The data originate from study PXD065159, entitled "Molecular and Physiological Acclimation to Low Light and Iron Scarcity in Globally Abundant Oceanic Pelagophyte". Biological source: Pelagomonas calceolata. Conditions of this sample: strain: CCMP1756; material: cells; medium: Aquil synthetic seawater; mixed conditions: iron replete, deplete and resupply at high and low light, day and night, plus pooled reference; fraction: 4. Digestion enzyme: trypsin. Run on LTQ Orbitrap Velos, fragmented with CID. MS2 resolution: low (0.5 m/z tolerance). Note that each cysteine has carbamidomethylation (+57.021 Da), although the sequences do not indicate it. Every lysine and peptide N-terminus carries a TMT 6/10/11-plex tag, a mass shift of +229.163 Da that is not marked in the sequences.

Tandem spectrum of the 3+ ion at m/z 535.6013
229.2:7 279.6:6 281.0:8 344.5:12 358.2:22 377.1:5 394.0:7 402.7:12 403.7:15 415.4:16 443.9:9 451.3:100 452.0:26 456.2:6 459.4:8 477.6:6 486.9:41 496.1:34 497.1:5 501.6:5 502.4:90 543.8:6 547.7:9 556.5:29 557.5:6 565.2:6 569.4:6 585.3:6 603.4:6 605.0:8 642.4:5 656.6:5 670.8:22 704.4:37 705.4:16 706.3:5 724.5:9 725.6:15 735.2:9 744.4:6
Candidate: AREEADARPMET
Confidence: 0.95
PTMs: only the fixed ones; Molecular formula: C62[13C]4H110N19[15N]O24S; From protein: DNA-directed RNA polymerase RBP11-like dimerisation domain-containing protein (PCAL00307_LOCUS19905, A0A7S4A5Q2); Species: Pelagomonas calceolata; Neutral mass: 1603.782 Da; Order taken from the database: A1-R2, A5-D6, R8-E11
Peaks accounted for:
b2^2+: 229.2
b4^2+: 358.2
b6^2+: 451.3
b7^2+: 486.9
b11^3+: 496.1
b3-NH3: 569.4
y6: 704.4
y6 M+1: 705.4